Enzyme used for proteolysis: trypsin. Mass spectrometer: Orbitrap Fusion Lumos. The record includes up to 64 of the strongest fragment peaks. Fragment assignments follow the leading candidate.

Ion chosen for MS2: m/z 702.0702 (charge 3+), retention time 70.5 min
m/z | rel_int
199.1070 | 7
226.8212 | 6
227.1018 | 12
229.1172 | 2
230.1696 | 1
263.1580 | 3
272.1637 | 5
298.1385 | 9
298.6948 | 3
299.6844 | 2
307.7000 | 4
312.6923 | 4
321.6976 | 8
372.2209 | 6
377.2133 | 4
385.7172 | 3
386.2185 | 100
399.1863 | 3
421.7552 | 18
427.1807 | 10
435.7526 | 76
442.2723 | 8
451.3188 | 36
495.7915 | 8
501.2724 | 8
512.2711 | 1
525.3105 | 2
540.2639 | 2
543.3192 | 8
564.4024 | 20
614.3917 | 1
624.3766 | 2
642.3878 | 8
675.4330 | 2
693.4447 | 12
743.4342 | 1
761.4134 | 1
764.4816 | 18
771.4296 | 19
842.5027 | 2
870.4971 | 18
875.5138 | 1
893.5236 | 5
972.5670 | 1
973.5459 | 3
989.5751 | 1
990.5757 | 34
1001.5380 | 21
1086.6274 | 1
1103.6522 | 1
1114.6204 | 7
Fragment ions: 386.2185 is b4++; 435.7526 is b5++; 451.3188 is y1+; 990.5757 is y6+; 1001.5380 is b6+; 564.4024 is y2+; 771.4296 is b4+; 870.4971 is b5+; 764.4816 is y4+; 227.1018 is internal-PE; 693.4447 is y3+; 427.1807 is internal-PEAE; 298.1385 is internal-PEA; 321.6976 is b3++; 442.2723 is b1+; 501.2724 is b6++; 642.3878 is b3+; 543.3192 is b2+; 495.7915 is y6++; 199.1070 is internal-PE-CO; 1114.6204 is b7+; 893.5236 is y5+; 272.1637 is b2++; 312.6923 is b3-H2O++; 377.2133 is b4-H2O++; 263.1580 is b2-H2O++; 973.5459 is y6-NH3+; 624.3766 is b3-H2O+; 540.2639 is internal-PEAEI; 842.5027 is a5+; 525.3105 is b2-H2O+; 675.4330 is y3-H2O+; 229.1172 is internal-VE; 1086.6274 is y7-NH3+; 875.5138 is y5-H2O+; 972.5670 is y6-H2O+; 1103.6522 is y7+; 614.3917 is a3+; 743.4342 is a4+
Match: (+304.21)-HTVEVMIPEAEIK(+304.21) - confident
Theoretical neutral mass: 2103.1895 Da; Mass error: -0.3 ppm; Explained intensity: 91%; Cleavages seen: 12 of 12; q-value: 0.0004; Observed mass: 2103.189 Da; Residues whose order the peaks leave open: none